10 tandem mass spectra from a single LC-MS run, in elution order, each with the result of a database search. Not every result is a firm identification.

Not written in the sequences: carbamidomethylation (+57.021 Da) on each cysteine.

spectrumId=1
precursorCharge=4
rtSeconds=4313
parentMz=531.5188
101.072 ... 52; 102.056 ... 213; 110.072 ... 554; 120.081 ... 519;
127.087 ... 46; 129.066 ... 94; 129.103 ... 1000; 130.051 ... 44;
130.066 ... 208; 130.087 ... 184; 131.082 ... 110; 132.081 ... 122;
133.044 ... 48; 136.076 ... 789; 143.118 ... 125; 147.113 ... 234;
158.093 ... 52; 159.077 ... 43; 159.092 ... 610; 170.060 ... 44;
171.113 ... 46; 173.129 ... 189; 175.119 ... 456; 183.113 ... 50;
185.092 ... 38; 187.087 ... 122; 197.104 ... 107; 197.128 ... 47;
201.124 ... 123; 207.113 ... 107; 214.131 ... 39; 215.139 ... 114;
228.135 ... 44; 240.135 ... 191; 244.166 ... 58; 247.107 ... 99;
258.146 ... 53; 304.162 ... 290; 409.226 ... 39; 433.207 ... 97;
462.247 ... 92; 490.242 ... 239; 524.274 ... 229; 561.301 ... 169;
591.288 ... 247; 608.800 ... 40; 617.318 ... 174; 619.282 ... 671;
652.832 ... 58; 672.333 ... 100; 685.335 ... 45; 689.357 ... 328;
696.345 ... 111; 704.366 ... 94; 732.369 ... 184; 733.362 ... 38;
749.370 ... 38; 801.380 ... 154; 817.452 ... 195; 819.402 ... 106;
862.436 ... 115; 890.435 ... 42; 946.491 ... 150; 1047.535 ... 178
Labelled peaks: y(1) = 175.119; y(2) = 304.162; y(3) = 433.207; y(4) = 561.301; y(5) = 689.357; y(6) = 817.452; y(6) 2+ = 409.226; y(7) = 946.491; y(8) = 1047.535; y(8) 2+ = 524.274; y(9) 2+ = 617.318; y(10) 2+ = 652.832; y(11) 2+ = 696.345; b(2) = 214.131; b(4) = 490.242; b(5) = 619.282; b(6) = 732.369; b(7) = 819.402; b(8) = 890.435; y(1)-NH3 = 158.093; y(5)-NH3 = 672.333; y(9)-NH3 2+ = 608.800; b(2)-NH3 = 197.104; b(7)-H2O = 801.380; a(4) = 462.247; a(5) = 591.288; a(8) = 862.436; int(SA-CO) = 131.082; int(SA) = 159.077; int(LS-CO) = 173.129; int(LS-H2O) = 183.113; int(LS) = 201.124; int(EK-H2O) = 240.135; int(EK) = 258.146; imm Q = 101.072; imm E = 102.056; imm F = 120.081; imm W = 159.092
Call: GRFEELSAWTEKQKEER
Reliability: confident
Modified residues: none; Elemental formula: C92H143N27O31; Error: +0.8 ppm; Explained intensity: 61%; Cleavages seen: 14 of 16; Residues the ladder does not order: G1-R2, F3-E4

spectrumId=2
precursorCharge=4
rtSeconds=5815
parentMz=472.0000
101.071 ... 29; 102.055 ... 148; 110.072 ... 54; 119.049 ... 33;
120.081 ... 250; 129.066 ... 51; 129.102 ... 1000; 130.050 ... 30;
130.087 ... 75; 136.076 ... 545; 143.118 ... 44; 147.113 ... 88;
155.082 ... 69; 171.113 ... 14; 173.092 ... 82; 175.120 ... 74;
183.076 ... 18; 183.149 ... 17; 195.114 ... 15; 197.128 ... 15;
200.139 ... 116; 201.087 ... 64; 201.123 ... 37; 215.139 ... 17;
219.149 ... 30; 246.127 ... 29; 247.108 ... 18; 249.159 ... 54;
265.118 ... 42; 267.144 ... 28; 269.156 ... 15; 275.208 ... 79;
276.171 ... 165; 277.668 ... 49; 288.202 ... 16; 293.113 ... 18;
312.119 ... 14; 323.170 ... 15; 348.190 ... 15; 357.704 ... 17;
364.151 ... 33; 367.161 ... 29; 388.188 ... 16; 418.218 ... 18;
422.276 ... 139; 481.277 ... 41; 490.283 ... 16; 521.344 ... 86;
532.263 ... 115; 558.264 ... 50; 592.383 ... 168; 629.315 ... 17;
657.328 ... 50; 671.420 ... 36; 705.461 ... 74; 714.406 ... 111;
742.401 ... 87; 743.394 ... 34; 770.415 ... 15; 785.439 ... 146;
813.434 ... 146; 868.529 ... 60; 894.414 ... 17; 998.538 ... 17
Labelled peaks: y(1) = 147.113; y(2) = 275.208; y(3) = 422.276; y(4) = 521.344; y(5) = 592.383; y(6) = 705.461; y(7) = 868.529; y(1)-H2O = 129.102; y(1)-NH3 = 130.087; y(8)-H2O 2+ = 490.283; int(YLA) = 348.190; int(AEY) = 364.151; imm Q = 101.071; imm E = 102.055; imm F = 120.081; imm Y = 136.076
Call: (ac)-M(ox)KQELEAEYLAVFKK
Reliability: confident
Modified residues: acetylation on the N-terminus and oxidation on M1; Elemental formula: C86H137N19O26S; Error: +0.3 ppm; Explained intensity: 56%; Cleavages seen: 7 of 14; Residues the ladder does not order: M1-E8

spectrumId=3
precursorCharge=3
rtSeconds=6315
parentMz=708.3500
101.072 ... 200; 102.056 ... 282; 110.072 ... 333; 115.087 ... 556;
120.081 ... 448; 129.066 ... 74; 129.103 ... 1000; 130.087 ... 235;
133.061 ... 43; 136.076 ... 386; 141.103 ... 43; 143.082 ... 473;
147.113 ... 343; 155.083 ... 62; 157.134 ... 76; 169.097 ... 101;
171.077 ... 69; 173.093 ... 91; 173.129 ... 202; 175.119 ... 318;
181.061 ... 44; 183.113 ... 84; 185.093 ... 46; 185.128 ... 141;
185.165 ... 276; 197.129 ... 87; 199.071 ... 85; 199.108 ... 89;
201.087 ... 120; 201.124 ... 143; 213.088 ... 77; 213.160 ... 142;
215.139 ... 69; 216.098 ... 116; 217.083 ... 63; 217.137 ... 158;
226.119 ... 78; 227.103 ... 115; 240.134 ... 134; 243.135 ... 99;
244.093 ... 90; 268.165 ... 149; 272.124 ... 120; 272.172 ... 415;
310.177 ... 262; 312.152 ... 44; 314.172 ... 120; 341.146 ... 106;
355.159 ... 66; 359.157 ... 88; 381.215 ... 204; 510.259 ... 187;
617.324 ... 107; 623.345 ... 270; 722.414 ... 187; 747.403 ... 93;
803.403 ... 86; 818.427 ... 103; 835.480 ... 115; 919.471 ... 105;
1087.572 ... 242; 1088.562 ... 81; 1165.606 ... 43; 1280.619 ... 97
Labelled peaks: y(1) = 147.113; y(2) = 310.177; y(3) = 381.215; y(4) = 510.259; y(5) = 623.345; y(6) = 722.414; y(7) = 835.480; y(10) = 1165.606; y(11) = 1280.619; b(2) = 143.082; b(3) = 272.124; b(4) = 359.157; y(1)-H2O = 129.103; y(1)-NH3 = 130.087; b(4)-H2O = 341.146; a(2) = 115.087; int(IEA) = 314.172; imm Q = 101.072; imm E = 102.056; imm Y = 136.076
Call: AAESIDQKN(deam)DSQLVIEAYK
Reliability: leaning
Next best: AAESIDQ(deam)KNDSQLVIEAYK - doubtful; AAESIDQKNDSQ(deam)LVIEAYK - doubtful

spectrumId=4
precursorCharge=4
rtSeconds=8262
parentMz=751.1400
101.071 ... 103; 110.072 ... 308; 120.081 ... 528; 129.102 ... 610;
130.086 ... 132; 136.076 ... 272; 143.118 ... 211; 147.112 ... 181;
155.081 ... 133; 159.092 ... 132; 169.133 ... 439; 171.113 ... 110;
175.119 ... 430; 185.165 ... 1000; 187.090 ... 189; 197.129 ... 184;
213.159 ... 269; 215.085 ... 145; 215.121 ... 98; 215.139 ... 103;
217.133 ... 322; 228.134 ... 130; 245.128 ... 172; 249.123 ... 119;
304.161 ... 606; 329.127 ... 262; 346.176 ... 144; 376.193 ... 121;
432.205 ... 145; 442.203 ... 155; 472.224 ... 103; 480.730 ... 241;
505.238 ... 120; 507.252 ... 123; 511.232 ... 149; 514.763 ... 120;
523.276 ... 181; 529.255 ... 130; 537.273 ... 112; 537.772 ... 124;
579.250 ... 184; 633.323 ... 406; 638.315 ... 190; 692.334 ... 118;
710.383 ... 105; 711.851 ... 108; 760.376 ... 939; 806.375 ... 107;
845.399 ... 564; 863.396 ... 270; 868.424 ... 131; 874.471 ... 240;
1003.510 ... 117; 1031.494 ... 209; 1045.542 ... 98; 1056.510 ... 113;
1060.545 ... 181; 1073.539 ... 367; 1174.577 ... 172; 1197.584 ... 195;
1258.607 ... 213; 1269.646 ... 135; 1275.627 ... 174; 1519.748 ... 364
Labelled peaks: y(1) = 175.119; y(3) = 376.193; y(4) = 505.238; y(7) = 874.471; y(8) = 1003.510; y(9) = 1060.545; y(10) = 1174.577; y(11) = 1275.627; y(11) 2+ = 638.315; y(12) 2+ = 711.851; y(13) = 1519.748; y(13) 2+ = 760.376; y(13) 3+ = 507.252; b(2) = 213.159; y(11)-NH3 = 1258.607; b(12)-NH3 = 1269.646; a(2) = 185.165; int(GP) = 155.081; int(PV-CO) = 169.133; int(PV) = 197.129; int(PF-CO) = 217.133; int(PF) = 245.128; int(FT) = 249.123; int(PFT) = 346.176; int(PSQEH) = 579.250; int(PSQEHL) = 692.334; imm Q = 101.071; imm H = 110.072; imm F = 120.081
Call: VIPSQEHLN(deam)GPLPVPFTNGEIQKENSR
Reliability: leaning
Next best: VIPSQ(deam)EHLNGPLPVPFTNGEIQKENSR - doubtful

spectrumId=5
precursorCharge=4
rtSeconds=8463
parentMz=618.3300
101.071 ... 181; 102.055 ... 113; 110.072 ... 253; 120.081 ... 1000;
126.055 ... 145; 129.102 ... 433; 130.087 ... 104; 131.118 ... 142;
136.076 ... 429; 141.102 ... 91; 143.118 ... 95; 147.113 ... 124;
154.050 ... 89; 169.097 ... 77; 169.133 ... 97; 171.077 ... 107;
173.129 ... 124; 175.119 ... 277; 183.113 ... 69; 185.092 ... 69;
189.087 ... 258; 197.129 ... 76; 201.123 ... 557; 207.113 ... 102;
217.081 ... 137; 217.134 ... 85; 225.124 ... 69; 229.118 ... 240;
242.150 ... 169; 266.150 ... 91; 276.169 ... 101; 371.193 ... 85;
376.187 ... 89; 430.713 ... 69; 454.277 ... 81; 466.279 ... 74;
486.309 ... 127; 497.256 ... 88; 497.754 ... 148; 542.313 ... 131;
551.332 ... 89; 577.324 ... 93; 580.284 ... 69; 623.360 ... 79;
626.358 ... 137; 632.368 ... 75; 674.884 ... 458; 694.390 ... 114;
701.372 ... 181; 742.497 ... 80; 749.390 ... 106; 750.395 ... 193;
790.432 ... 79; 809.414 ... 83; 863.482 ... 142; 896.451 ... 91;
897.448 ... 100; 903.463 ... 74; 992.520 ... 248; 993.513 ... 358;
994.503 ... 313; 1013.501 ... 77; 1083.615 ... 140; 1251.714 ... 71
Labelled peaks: y(1) = 175.119; y(2) = 276.169; y(4) = 486.309; y(6) = 742.497; y(9) = 1083.615; y(9) 2+ = 542.313; y(11) = 1251.714; y(11) 2+ = 626.358; y(12) 2+ = 674.884; b(2) = 229.118; b(3) = 376.187; a(2) = 201.123; int(PPA) = 266.150; imm Q = 101.071; imm E = 102.055; imm F = 120.081
Call: DLFVAN(deam)VQSFPPAPEDKKPLTR
Reliability: tentative
Next best: DLFVANVQ(deam)SFPPAPEDKKPLTR - doubtful; DLFVANVQSFPPAPEDKKPLTR selected as M+1 - doubtful

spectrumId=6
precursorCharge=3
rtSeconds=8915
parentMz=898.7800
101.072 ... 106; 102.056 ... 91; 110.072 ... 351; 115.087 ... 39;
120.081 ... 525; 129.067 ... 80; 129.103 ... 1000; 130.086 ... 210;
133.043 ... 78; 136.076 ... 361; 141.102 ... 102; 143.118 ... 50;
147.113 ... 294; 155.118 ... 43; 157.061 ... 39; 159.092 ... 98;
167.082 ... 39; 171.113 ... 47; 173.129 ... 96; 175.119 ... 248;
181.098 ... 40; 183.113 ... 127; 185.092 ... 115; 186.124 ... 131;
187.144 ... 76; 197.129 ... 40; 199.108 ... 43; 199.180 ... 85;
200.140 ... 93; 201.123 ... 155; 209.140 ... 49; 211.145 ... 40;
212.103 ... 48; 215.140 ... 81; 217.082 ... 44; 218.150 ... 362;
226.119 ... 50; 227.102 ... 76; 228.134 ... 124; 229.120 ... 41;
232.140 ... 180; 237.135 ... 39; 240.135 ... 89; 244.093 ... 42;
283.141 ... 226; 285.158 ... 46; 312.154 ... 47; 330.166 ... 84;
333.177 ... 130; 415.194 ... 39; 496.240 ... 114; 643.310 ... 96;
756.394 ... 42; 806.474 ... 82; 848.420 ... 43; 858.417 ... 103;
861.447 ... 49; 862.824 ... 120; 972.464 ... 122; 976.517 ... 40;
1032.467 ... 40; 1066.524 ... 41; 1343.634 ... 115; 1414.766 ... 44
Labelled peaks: y(1) = 147.113; y(2) = 218.150; y(3) = 333.177; y(4) = 496.240; y(5) = 643.310; y(6) = 756.394; y(8) = 972.464; y(11) = 1343.634; b(2) = 228.134; b(3) = 285.158; b(15) 2+ = 861.447; y(1)-H2O = 129.103; y(1)-NH3 = 130.086; y(2)-NH3 = 201.123; a(2) = 200.140; int(GK) = 186.124; int(HV-CO) = 209.140; int(SE) = 217.082; int(VE) = 229.120; int(HV) = 237.135; int(SIE-H2O) = 312.154; int(SIE) = 330.166; int(NGKD) = 415.194; imm E = 102.056; imm H = 110.072; imm F = 120.081; imm Y = 136.076
Call: INGKDSIEKEHVEEISELFYDAK selected as M+1
Reliability: leaning
Next best: IN(deam)GKDSIEKEHVEEISELFYDAK - doubtful

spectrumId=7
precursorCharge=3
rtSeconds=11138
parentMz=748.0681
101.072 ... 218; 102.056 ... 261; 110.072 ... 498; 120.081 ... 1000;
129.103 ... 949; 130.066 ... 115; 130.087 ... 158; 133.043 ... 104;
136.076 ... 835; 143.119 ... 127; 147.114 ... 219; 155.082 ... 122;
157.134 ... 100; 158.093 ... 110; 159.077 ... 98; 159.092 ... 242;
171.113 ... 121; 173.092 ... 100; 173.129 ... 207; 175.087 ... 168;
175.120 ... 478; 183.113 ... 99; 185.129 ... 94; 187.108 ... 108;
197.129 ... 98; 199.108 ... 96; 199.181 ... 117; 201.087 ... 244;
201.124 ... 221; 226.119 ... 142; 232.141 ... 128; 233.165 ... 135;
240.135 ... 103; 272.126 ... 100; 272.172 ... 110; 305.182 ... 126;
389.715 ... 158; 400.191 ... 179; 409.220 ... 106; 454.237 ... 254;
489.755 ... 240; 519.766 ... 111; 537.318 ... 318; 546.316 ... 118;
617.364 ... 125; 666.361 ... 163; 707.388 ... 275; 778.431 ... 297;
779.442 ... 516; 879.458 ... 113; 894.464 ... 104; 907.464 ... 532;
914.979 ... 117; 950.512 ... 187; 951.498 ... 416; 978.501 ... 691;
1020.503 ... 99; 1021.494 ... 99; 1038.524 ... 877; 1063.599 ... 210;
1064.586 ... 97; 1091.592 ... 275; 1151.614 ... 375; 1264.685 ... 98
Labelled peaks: y(1) = 175.120; y(3) = 409.220; y(4) = 537.318; y(5) = 666.361; y(6) = 779.442; y(7) = 894.464; y(8) = 951.498; y(9) = 1038.524; y(9) 2+ = 519.766; y(10) = 1151.614; y(11) = 1264.685; b(3) = 400.191; b(6) = 707.388; b(7) = 778.431; b(7) 2+ = 389.715; b(8) = 907.464; b(8) 2+ = 454.237; b(9) = 978.501; b(9) 2+ = 489.755; b(10) = 1091.592; y(1)-NH3 = 158.093; y(9)-H2O = 1020.503; y(9)-NH3 = 1021.494; a(1) = 102.056; a(9) = 950.512; a(10) = 1063.599; int(LA-CO) = 157.134; int(AE-CO) = 173.092; int(LS-CO) = 173.129; int(LS-H2O) = 183.113; int(LA) = 185.129; int(AE) = 201.087; int(LS) = 201.124; int(AEA) = 272.126; imm F = 120.081
Call: ERNPPLAEALLSGDLEKFSR
Reliability: confident
Modified residues: none; Elemental formula: C98H160N28O32; Error: +3.2 ppm; Explained intensity: 63%; Cleavages seen: 14 of 19; Residues the ladder does not order: E1-N3, P4-L6, F18-S19

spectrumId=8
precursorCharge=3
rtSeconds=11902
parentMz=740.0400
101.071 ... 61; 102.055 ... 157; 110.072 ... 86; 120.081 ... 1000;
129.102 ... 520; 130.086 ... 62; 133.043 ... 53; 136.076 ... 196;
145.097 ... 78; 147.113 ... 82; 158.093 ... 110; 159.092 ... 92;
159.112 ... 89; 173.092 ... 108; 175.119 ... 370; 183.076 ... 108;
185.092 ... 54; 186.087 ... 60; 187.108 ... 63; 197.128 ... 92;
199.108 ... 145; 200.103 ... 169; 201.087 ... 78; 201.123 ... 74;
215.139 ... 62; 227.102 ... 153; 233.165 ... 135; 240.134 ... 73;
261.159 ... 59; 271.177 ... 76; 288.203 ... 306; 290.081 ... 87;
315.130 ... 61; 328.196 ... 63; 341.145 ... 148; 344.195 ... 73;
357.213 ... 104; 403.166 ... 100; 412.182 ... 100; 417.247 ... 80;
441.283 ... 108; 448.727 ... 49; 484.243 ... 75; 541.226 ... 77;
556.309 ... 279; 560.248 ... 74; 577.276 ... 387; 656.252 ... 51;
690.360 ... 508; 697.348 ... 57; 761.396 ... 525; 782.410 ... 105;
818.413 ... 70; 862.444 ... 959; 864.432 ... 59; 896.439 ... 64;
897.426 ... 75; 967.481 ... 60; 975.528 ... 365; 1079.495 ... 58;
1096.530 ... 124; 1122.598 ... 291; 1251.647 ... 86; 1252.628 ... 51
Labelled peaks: y(1) = 175.119; y(2) = 288.203; y(3) = 417.247; y(4) = 577.276; y(5) = 690.360; y(6) = 761.396; y(7) = 862.444; y(8) = 975.528; y(9) = 1122.598; y(10) = 1251.647; b(2) = 200.103; b(3) = 328.196; b(4) = 441.283; b(5) = 556.309; b(7) = 782.410; b(8) = 896.439; b(8) 2+ = 448.727; b(9) = 967.481; b(9) 2+ = 484.243; b(10) = 1096.530; y(1)-NH3 = 158.093; y(2)-NH3 = 271.177; y(4)-NH3 = 560.248; b(2)-NH3 = 183.076; b(10)-NH3 = 1079.495; int(TA-CO) = 145.097; int(TA) = 173.092; int(NA) = 186.087; int(LT-H2O) = 197.128; int(PE-CO) = 199.108; int(AE) = 201.087; int(LT) = 215.139; int(PE) = 227.102; int(FL-CO) = 233.165; int(FL) = 261.159; int(CE) = 290.081; int(ENA) = 315.130; int(PEN) = 341.145; int(KID) = 357.213; int(LCE) = 403.166; int(PENA) = 412.182; int(PENAE) = 541.226; imm Q = 101.071; imm E = 102.055; imm F = 120.081; imm C(cam) = 133.043
Call: AQKIDPENAEFLTALCELR
Reliability: confident
Modified residues: only the fixed ones; Elemental formula: C96H156N26O32S; Error: -5.3 ppm; Explained intensity: 82%; Cleavages seen: 16 of 18; Residues the ladder does not order: A1-Q2, P6-E7

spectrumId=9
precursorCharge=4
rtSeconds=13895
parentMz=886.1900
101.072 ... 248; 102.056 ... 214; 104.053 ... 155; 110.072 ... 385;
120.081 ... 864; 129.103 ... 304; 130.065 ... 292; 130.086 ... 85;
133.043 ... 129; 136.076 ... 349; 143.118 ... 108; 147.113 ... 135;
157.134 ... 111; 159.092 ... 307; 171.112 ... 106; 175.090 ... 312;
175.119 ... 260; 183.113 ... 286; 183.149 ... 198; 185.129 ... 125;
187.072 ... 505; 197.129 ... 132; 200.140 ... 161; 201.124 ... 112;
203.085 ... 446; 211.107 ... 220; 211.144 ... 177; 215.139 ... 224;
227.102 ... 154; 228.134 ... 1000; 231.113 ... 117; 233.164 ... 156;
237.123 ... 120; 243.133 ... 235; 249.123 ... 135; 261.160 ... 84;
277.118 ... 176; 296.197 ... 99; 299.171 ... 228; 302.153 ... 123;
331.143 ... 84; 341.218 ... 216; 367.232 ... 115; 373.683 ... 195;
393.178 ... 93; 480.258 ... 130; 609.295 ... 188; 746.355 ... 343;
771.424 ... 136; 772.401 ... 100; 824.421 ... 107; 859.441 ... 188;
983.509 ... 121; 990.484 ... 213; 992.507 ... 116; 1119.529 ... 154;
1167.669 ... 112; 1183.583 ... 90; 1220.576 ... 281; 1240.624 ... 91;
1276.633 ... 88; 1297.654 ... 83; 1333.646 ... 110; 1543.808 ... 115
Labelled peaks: y(1) = 175.119; y(4) = 480.258; y(5) = 609.295; y(6) = 746.355; y(6) 2+ = 373.683; y(7) = 859.441; y(8) = 990.484; y(9) = 1119.529; y(10) = 1220.576; y(11) = 1333.646; y(13) = 1543.808; y(13) 2+ = 772.401; y(20) 2+ = 1183.583; y(22) 2+ = 1297.654; b(2) = 203.085; b(3) = 302.153; b(22) 2+ = 1276.633; a(2) = 175.090; int(AVQ) = 299.171; imm Q = 101.072; imm E = 102.056; imm M = 104.053; imm H = 110.072; imm F = 120.081; imm Y = 136.076
Call: MAVQFELEDLN(deam)LRPDPEPLLTEMIHEAAYR
Reliability: fairly confident
Modified residues: deamidation on N11; Elemental formula: C157H245N39O50S2; Error: +1.1 ppm; Explained intensity: 45%; Cleavages seen: 14 of 29; Residues the ladder does not order: M1-A2, Q4-E8, D9-L10, N11-E17, P18-L19, A27-Y29

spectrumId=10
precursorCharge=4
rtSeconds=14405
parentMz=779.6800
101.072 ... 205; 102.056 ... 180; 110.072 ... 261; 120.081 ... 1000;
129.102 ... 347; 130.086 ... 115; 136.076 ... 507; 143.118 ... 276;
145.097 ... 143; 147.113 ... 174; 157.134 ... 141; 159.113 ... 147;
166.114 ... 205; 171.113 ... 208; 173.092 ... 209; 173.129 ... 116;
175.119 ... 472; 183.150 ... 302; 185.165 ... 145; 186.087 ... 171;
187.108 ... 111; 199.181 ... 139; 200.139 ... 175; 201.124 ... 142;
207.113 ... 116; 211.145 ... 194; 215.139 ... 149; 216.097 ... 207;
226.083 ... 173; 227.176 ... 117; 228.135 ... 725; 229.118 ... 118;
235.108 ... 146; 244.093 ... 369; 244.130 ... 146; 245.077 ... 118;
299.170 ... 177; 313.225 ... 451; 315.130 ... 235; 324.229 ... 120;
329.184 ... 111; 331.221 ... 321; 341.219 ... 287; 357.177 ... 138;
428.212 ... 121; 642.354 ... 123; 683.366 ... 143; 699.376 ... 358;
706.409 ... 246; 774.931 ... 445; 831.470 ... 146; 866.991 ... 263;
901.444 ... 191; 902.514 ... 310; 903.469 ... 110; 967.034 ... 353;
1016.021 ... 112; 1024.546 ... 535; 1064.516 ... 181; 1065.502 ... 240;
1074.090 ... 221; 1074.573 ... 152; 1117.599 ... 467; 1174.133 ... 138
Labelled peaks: y(1) = 175.119; y(2) = 331.221; y(2) 2+ = 166.114; y(13) 2+ = 706.409; y(14) 2+ = 774.931; y(15) 2+ = 831.470; y(16) 2+ = 866.991; y(17) 2+ = 902.514; y(18) 2+ = 967.034; y(19) 2+ = 1024.546; y(19) 3+ = 683.366; y(20) 2+ = 1074.090; y(21) 2+ = 1117.599; y(22) 2+ = 1174.133; b(2) = 171.113; b(3) = 228.135; b(4) = 341.219; y(19)-NH3 2+ = 1016.021; a(2) = 143.118; a(3) = 200.139; a(4) = 313.225; int(SV-CO) = 159.113; int(LS-CO) = 173.129; int(AN) = 186.087; int(SV) = 187.108; int(IL-CO) = 199.181; int(LS) = 201.124; int(NE-CO) = 216.097; int(NE-H2O) = 226.083; int(IL) = 227.176; int(ID) = 229.118; int(NE) = 244.093; int(DE) = 245.077; int(LAN) = 299.170; int(ANE) = 315.130; int(NEL) = 357.177; int(LANE) = 428.212; imm E = 102.056; imm H = 110.072
Call: IGGILANELSVDEAALHAAVIAINEAIDRR selected as M+1
Reliability: fairly confident
Modified residues: none; Elemental formula: C135H228N40O44; Explained intensity: 63%; Cleavages seen: 15 of 29; Residues the ladder does not order: I1-G2, L5-E8, A18-D28

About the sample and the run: The sample material stems from Homo sapiens. The sample: material: peripheral blood mononuclear cells; treatment: inflammatory stimulation; extract: cytoplasmic protein fraction; method: Q Exactive, shotgun LC-MS/MS. The digestion used trypsin. Acquired with HCD fragmentation.